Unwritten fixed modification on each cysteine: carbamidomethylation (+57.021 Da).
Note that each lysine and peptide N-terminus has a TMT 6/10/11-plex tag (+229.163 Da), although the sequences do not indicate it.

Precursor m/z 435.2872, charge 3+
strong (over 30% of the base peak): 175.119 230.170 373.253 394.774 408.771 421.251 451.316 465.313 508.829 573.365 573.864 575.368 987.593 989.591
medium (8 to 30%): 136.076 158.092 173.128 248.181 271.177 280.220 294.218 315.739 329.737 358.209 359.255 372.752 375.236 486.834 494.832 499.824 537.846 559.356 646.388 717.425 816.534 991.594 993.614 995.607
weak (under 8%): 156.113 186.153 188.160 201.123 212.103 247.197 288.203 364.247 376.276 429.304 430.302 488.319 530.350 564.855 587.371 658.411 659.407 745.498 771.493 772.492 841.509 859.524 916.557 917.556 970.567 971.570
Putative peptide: KASAISIR
Certainty: near certain
Other contenders: -
Molecular formula: C52[13C]8H108N14[15N]2O15
Calculated monoisotopic mass: 1302.8389 Da
Precursor error: +0.7 ppm
Explained intensity: 44%
Cleavages seen: 7 of 7
Taxon: Rattus norvegicus
Measured neutral mass: 1302.840 Da
Order taken from the database: none
Matched peaks: 408.771 [b4^2], 175.119 [y1], 230.170 [tag ion], 373.253 [b3^2], 465.313 [b5^2], 508.829 [b6^2], 717.425 [y7], 158.092 [y1-NH3], 499.824 [b6-H2O^2], 646.388 [y6], 559.356 [y5], 375.236 [y3], 271.177 [y2-NH3], 358.209 [y3-NH3], 294.218 [b1^2], 329.737 [b2^2], 816.534 [b4], 488.319 [y4], 288.203 [y2], 745.498 [b3], 364.247 [b3-H2O^2]

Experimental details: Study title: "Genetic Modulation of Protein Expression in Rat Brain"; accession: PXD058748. The sample originates from Rattus norvegicus. Digestion was done with trypsin. Instrument: Orbitrap Fusion; fragmentation: HCD.